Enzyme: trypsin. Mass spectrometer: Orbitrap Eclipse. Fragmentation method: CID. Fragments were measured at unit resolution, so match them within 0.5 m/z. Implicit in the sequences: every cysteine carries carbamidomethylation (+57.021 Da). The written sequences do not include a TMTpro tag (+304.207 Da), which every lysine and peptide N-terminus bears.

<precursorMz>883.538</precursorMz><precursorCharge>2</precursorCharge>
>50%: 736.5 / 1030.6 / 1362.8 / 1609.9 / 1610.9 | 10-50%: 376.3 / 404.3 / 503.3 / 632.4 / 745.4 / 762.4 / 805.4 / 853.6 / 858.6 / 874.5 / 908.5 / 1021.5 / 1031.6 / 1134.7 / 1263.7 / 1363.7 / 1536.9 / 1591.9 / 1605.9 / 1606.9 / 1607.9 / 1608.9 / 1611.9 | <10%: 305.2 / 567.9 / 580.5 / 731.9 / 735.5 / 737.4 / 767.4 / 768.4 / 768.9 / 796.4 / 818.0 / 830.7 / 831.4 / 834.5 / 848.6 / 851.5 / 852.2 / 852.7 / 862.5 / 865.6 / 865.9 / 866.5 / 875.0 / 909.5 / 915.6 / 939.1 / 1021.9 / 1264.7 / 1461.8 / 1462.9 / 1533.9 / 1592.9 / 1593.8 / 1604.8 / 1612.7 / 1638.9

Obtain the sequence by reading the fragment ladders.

Since the precursor at m/z 883.538 has charge 2+, its neutral mass is 1765.061 Da.

y series, read from the C-terminus, starting from water plus a proton (19.018):
y(n) 736.5: +717.5 = an unassigned stretch
y(n) 851.5: +115.0 = D
y(n) 908.5: +57.0 = G
y(n) 1021.5: +113.0 = L/I
y(n) 1134.7: +113.2 = L/I
y(n) 1263.7: +129.0 = E
y(n) 1362.8: +99.1 = V
What remains between the final y ion and the whole peptide (MH+)? 403.3 = V with the terminal +304.21

The b series is read from the N-terminus and starts from a proton (1.007):
b1 404.3: +403.3 = V with the terminal +304.21
b2 503.3: +99.0 = V
b3 632.4: +129.1 = E
b4 745.4: +113.0 = L/I
b5 858.6: +113.2 = L/I
b6 915.6: +57.0 = G
b7 1030.6: +115.0 = D
b8 1462.9: +432.3 = K(+304.21)
b9 1591.9: +129.0 = E
From the last b ion to the whole peptide (MH+, less water): 156.2 = R

It matches VVELIGDKER, which is 1765.059 Da by calculation. These steps cannot tell L from I.

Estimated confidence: firm, 99%
Fragment annotation: 736.5 [y(3)], 1362.8 [y(9)], 1030.6 [b(7)], 908.5 [y(5)], 1263.7 [y(8)], 1134.7 [y(7)], 858.6 [b(5)], 745.4 [b(4)], 404.3 [b(1)], 632.4 [b(3)], 1591.9 [b(9)], 874.5 [precursor-H2O++], 1021.5 [y(6)], 1363.7 [y(9) 13C], 503.3 [b(2)], 1031.6 [b(7) 13C], 376.3 [a(1)], 851.5 [y(4)], 796.4 [b(9)++], 737.4 [y(3) 13C], 1592.9 [b(9) 13C], 731.9 [b(8)++], 834.5 [y(4)-NH3], 909.5 [y(5) 13C], 567.9 [y(7)++], 1264.7 [y(8) 13C], 1462.9 [b(8)], 915.6 [b(6)]